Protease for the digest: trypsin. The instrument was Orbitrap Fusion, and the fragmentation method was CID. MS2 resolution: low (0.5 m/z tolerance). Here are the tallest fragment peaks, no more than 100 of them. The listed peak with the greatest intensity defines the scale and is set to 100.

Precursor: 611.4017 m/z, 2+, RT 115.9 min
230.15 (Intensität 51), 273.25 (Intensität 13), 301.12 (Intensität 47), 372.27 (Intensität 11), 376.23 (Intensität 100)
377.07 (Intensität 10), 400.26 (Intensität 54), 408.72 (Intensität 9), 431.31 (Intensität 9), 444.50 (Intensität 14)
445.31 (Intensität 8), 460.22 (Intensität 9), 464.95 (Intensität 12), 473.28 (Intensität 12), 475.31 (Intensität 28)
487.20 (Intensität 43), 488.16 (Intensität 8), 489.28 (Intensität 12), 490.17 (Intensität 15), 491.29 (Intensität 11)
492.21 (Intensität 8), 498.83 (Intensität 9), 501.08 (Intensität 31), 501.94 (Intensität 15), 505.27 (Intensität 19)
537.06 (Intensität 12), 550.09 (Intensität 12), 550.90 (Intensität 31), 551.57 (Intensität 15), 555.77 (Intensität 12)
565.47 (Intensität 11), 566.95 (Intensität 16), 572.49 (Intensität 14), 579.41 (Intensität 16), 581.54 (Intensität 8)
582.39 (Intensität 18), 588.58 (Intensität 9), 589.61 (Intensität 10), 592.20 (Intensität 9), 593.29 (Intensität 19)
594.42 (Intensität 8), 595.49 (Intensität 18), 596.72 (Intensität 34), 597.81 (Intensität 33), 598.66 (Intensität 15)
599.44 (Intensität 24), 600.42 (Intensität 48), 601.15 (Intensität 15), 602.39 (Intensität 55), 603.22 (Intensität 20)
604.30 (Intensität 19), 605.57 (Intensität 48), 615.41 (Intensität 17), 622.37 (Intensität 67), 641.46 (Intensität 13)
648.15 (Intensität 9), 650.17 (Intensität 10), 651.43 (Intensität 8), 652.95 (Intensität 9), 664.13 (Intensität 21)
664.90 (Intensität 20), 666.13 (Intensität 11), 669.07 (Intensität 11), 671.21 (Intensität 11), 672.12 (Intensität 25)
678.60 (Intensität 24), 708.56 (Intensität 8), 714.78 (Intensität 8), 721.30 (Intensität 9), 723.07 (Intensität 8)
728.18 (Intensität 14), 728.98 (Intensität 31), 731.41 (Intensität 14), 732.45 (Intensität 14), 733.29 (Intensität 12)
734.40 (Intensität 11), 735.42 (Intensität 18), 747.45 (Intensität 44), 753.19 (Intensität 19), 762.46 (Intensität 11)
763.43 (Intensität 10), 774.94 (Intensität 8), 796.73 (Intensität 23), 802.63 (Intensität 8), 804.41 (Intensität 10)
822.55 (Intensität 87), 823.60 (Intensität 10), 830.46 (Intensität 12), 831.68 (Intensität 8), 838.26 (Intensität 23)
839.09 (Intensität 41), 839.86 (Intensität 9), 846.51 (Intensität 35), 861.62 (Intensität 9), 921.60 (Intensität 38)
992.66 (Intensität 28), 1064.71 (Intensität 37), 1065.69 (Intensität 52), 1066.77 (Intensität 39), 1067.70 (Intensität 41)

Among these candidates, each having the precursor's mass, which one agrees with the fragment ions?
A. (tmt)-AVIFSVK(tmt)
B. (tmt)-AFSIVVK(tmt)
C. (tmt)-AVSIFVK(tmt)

C, namely (tmt)-AVSIFVK(tmt). Totals of matched b and y ions: 8 for A, 8 for B and 12 for C.

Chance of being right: 99%
Fragment annotation: 273.25 [a1], 301.12 [b1], 372.27 [a2], 376.23 [y1], 377.07 [y1 iso1], 400.26 [b2], 475.31 [y2], 487.20 [b3], 488.16 [b3 iso1], 582.39 [b4-H2O], 600.42 [b4], 602.39 [prec-H2O²⁺], 622.37 [y3], 735.42 [y4], 747.45 [b5], 822.55 [y5], 823.60 [y5 iso1], 846.51 [b6], 921.60 [y6]